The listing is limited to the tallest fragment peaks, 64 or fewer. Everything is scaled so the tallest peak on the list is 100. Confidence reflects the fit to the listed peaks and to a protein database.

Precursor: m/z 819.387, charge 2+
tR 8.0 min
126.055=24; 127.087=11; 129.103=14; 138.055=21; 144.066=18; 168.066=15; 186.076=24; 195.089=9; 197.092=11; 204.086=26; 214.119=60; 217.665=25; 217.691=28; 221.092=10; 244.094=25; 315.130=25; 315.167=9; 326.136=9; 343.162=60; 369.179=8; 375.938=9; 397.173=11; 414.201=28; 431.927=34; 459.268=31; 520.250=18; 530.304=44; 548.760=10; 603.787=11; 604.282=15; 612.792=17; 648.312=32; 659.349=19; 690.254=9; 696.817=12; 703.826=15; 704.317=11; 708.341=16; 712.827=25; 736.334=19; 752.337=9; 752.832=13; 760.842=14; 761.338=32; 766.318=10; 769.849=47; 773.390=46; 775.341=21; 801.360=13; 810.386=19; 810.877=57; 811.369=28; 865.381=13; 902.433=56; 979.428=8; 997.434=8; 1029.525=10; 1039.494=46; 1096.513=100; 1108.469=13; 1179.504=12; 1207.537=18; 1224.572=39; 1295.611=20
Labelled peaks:
GH internal 195.089
b2-17 197.092
b2 214.119
NE internal 244.094
NEA internal 315.130
a3 315.167
b3-17 326.136
b3 343.162
b4-17 397.173
b4 414.201
y4 459.268
y9^2 520.250
y5 530.304
y10^2 548.760
y11-18^2 603.787
y11-17^2 604.282
y11^2 612.792
y12^2 648.312
y6 659.349
b13^2 696.817
y13-18^2 703.826
y13-17^2 704.317
a7 708.341
y13^2 712.827
b7 736.334
b14-17^2 752.337
b14^2 760.842
y14-17^2 761.338
y14^2 769.849
y7 773.390
precursor-18^2 810.386
precursor-17^2 810.877
b8 865.381
y8 902.433
b9 979.428
y9 1039.494
y10 1096.513
b10 1108.469
b11 1179.504
y11-17 1207.537
y11 1224.572
y12 1295.611
Possible peptides:
1. VNEAQGHENEAGRQV (near certain)
Elemental formula: C65H104N24O26; Intensity explained: 74%; Cleavages seen: 13 of 14; Organism: Hermetia illucens

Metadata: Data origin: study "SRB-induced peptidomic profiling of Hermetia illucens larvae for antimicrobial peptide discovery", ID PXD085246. Derived from Hermetia illucens. Experimental condition: material: whole larvae; time: fifth-instar larvae, 24 h after challenge; treatment: untreated control; extract: 8 M urea lysate, ultrafiltration filtrate (peptides). These peptides were analyzed without prior protease digestion. These are HCD spectra acquired on Q Exactive HF-X.